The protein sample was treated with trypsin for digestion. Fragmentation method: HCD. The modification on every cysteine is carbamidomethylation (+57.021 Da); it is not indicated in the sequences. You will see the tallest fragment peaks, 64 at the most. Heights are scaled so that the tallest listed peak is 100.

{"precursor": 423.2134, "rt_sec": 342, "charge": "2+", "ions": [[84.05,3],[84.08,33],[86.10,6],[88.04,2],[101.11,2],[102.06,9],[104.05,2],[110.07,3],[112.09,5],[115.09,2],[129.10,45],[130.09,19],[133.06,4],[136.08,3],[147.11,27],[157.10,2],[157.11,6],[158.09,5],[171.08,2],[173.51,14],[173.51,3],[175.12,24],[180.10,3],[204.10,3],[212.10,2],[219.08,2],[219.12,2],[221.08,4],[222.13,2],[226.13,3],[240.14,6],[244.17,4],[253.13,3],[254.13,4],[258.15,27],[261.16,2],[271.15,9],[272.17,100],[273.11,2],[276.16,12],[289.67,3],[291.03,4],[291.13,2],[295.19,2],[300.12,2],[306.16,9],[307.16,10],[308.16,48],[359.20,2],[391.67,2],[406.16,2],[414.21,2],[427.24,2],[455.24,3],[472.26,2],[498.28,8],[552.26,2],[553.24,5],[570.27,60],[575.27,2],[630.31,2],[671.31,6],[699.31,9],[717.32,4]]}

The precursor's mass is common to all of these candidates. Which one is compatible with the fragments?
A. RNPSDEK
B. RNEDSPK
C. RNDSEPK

Chosen: A (RNPSDEK).

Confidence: 98%
Marked peaks: 570.27 -> b5, 129.10 -> y1-H2O, 84.08 -> immonium K-NH3, 258.15 -> y2-H2O, 147.11 -> y1, 130.09 -> y1-NH3, 276.16 -> y2, 271.15 -> b2, 699.31 -> b6, 102.06 -> immonium E, 671.31 -> a6, 553.24 -> b5-NH3, 112.09 -> immonium R-NH3, 254.13 -> b2-NH3, 84.05 -> immonium E-H2O, 455.24 -> b4, 414.21 -> precursor-H2O++, 101.11 -> immonium K, 219.12 -> b4-H2O++, 575.27 -> y5, 427.24 -> a4, 88.04 -> immonium D, 300.12 -> PSD internal, 552.26 -> b5-H2O